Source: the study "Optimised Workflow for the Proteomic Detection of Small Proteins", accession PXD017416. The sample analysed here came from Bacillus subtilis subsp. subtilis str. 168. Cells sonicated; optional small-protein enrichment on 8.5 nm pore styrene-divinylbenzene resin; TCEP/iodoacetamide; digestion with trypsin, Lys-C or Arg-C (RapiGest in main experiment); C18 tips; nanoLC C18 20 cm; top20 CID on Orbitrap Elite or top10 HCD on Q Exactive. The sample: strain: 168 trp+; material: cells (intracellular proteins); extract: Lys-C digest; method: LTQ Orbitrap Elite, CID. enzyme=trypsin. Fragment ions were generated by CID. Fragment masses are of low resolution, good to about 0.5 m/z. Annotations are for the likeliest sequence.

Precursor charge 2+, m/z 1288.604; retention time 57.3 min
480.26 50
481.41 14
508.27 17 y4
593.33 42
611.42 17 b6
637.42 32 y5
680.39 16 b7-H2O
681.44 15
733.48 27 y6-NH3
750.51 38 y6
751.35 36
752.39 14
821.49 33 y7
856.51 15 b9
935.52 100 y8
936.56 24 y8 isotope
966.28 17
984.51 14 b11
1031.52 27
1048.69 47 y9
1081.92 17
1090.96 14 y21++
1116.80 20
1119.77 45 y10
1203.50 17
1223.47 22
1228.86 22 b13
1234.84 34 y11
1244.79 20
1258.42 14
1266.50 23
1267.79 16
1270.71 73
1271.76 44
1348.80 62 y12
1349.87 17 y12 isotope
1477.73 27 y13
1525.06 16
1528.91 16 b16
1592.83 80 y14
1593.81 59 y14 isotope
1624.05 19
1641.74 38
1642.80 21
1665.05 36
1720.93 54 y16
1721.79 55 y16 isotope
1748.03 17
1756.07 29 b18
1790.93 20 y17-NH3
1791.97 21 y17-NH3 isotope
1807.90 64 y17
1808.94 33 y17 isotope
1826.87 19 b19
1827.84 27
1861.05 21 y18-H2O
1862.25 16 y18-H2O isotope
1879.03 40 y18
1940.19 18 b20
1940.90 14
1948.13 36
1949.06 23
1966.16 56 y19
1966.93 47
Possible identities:
- [+26.0157]-GAEITISASGADENDALNALEETMK [30%]
- anything else [70%]
Measured neutral mass: 2575.193 Da